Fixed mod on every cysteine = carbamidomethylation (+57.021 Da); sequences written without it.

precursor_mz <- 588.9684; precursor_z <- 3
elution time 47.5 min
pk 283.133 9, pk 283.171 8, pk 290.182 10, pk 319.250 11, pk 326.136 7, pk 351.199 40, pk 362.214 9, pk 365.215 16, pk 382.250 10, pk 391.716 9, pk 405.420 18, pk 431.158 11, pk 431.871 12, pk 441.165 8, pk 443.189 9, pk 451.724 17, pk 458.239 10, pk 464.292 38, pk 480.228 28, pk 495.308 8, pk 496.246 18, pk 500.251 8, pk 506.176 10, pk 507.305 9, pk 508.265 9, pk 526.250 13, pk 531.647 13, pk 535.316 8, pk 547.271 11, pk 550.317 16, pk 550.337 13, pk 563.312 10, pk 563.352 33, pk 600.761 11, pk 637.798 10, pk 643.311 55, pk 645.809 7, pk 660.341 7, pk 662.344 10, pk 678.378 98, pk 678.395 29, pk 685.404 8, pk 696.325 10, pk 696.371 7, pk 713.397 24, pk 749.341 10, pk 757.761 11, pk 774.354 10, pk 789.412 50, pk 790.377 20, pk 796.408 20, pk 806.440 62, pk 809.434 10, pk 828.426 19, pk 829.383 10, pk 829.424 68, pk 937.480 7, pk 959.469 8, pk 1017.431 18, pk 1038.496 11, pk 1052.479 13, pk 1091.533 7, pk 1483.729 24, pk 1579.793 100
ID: GKPPGLYDMQDVLGFK
Reliability: firm
Intensity explained: 51%; Bond coverage: 9 of 15; Protein match: 4-hydroxy-tetrahydrodipicolinate reductase (dapB, Q9A2L1); Residues: 241-256; Organism: Caulobacter vibrioides; Order not fixed by the main ion series: G1-K2, P3-L6, G14-K16
Interpreted peaks: y3+ = 351.199, y4+ = 464.292, y5+ = 563.352, y6+ = 678.378, y7+ = 806.440, y8+ = 937.480, y14+ = 1579.793, b6+ = 550.337, b7+ = 713.397, b8+ = 828.426, b9+ = 959.469, b9++ = 480.228, y7-NH3+ = 789.412, b4-H2O+ = 362.214, b7-NH3+ = 696.371, a7+ = 685.404, internal PPGL = 365.215, internal PPGLYD = 643.311

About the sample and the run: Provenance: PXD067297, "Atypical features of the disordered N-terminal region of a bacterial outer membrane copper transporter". The origin of the sample is Caulobacter vibrioides NA1000. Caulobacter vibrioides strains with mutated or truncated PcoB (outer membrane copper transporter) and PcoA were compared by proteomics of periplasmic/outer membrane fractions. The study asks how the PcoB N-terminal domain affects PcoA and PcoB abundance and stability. Recorded for this sample: strain: NA1000; medium: PYE. Digested with trypsin. MS used: timsTOF Pro.